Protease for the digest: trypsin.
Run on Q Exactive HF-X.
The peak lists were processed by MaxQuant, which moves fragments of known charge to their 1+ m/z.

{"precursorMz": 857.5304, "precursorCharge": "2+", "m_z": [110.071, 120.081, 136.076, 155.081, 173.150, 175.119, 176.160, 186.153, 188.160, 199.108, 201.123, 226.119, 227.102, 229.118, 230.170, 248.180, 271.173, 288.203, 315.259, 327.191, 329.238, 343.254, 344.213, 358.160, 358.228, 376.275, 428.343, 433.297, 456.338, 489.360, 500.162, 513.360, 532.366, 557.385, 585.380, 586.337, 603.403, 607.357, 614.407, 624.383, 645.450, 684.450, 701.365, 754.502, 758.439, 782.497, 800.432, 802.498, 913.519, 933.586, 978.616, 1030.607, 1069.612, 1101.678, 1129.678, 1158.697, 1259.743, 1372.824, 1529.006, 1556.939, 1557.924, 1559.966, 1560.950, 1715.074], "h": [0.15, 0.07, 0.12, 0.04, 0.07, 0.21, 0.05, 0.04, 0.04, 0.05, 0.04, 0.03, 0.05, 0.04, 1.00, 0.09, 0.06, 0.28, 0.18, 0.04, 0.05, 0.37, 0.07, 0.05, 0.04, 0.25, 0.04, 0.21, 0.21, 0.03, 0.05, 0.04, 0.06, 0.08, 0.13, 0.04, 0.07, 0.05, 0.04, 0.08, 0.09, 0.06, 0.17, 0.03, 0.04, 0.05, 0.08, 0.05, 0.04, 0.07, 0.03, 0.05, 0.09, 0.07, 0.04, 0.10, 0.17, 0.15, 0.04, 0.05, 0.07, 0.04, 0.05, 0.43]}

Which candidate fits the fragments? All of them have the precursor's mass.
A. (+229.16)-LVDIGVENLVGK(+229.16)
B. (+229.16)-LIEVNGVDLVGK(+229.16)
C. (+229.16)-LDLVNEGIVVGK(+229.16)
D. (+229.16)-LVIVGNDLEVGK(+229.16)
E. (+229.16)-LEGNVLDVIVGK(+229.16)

Answer: B
b and y ion matches: 6 for A, 11 for B, 5 for C, 4 for D and 6 for E.

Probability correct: 0.99
Ions assigned:
ion	m/z
tag ion	230.170
b1+	343.254
y1+	376.275
y2+	433.297
b2+	456.338
a1+	315.259
b3+	585.380
y4+	645.450
b8+	1069.612
a3+	557.385
y3+	532.366
b4+	684.450
y8+	1030.607
a2+	428.343
y9+	1129.678